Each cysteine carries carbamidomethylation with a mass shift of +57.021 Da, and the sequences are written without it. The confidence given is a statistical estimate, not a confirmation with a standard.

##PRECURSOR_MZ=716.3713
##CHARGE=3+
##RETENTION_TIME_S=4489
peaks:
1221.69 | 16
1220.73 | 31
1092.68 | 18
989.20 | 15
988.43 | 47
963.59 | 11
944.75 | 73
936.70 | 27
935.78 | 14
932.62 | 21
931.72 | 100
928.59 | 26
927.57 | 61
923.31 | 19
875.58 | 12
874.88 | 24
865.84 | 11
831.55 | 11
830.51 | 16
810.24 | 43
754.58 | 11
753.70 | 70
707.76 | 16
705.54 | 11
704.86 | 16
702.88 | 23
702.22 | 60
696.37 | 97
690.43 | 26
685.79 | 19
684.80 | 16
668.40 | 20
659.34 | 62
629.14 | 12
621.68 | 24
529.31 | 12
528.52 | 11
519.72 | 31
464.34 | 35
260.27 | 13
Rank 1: [+43.0058]-EINEIHIAEQPPSKEELK
Probability correct: 85%
Close rivals: other - 15%
PTMs: carbamylation on the N-terminus | Chemical formula: C93H151N25O33 | Calculated mass: 2146.0906 Da | Intensity explained: 63% | Cleavages seen: 12 of 17 | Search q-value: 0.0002 | Taxon: Bacillus subtilis | Neutral mass: 2146.092 Da | Residues the ladder does not order: I7-A8, S13-E16, L17-K18
Peak labels:
| m/z | ion |
|---|---|
| 931.72 | y16++ |
| 944.75 | b16++ |
| 753.70 | y13++ |
| 659.34 | b11++ or y17+++ |
| 927.57 | y8+ |
| 988.43 | y17++ |
| 810.24 | y14++ |
| 464.34 | y8++ |
| 1220.73 | b10+ |
| 928.59 | y8+ isotope |
| 621.68 | y16+++ |
| 874.88 | y15++ |
| 1092.68 | b9+ |
| 1221.69 | b10+ isotope |
| 684.80 | y12++ |
| 707.76 | b12++ |
| 830.51 | y7+ |
| 260.27 | y2+ |
| 529.31 | b4+ |
| 875.58 | b7-NH3+ |
| 963.59 | b8+ |
| 831.55 | y7+ isotope |
| 528.52 | y9++ |

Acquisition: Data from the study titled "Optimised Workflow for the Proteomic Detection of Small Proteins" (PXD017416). The biological source of the sample is Bacillus subtilis subsp. subtilis str. 168. The sample: strain: 168 trp+; material: cells; extract: Lys-C digest; method: LTQ Orbitrap Elite, CID. Which fragmentation method? CID. Fragments were measured at unit resolution, so match them within 0.5 m/z.